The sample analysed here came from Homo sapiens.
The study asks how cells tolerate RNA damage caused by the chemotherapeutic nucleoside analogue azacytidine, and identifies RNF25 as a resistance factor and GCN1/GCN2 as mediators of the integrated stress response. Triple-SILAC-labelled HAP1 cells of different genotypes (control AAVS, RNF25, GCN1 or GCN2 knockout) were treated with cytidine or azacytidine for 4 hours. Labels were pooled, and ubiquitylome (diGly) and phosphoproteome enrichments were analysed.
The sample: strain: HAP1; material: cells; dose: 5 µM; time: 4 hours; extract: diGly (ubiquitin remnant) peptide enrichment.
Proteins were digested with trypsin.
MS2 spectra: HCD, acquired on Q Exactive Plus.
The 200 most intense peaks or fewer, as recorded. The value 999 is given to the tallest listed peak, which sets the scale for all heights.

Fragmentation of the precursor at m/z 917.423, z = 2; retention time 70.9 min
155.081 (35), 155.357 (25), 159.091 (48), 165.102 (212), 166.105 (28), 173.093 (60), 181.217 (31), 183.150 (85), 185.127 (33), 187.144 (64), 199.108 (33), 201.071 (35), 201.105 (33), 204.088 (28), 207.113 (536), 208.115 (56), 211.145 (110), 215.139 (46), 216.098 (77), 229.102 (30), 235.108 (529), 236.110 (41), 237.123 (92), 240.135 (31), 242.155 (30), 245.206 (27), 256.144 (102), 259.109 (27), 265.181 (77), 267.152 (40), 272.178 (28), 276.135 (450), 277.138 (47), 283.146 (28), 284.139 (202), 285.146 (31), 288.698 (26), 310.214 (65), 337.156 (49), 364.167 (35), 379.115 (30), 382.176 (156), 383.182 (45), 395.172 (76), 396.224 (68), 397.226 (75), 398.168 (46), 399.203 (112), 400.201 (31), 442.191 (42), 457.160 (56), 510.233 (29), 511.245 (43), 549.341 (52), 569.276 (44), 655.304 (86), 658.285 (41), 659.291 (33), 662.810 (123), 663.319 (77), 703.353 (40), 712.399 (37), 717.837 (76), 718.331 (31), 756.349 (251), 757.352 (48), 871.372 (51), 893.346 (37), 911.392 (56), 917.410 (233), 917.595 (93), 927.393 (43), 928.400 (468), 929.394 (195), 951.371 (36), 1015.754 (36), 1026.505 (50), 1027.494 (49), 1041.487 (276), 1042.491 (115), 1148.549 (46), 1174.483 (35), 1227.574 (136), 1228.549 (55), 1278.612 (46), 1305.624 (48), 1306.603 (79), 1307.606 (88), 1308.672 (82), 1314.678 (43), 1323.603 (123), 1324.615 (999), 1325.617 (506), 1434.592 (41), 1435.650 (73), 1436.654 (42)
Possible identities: {"SFFQPWLGDTGSDMNK[+4.0251]": "99%"}
Molecular formula: C82H112[2H]4N20O26S
Theoretical neutral mass: 1832.8341 Da
Cleavages seen: 12 of 15
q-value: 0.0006
Observed mass: 1832.831 Da
Residues whose order the peaks leave open: S1-F2, G11-S12, N15-K16
Explained peaks:
- y(2), 265.181
- y(3), 396.224
- y(4), 511.245
- y(6), 655.304
- y(7), 756.349
- y(8), 871.372
- y(9), 928.400
- y(10), 1041.487
- y(11), 1227.574
- y(12), 1324.615
- y(12)++, 662.810
- b(2), 235.108
- b(3), 382.176
- b(4), 510.233
- b(12), 1323.603
- y(12)-H2O, 1306.603
- y(12)-NH3, 1307.606
- y(13)-NH3, 1435.650
- y(13)-H2O++, 717.837
- b(3)-H2O, 364.167
- a(2), 207.113
- internal-PW-CO, 256.144
- internal-FQ, 276.135
- internal-PW, 284.139
- internal-PWL, 397.226
- internal-PWLGD, 569.276
- imm. W, 159.091
- a(2) isotope, 208.115
- b(2) isotope, 236.110
- internal-FQ isotope, 277.138
- b(3) isotope, 383.182
- y(7) isotope, 757.352
- y(10) isotope, 1042.491
- y(12) isotope, 1325.617
- y(13)-NH3 isotope, 1436.654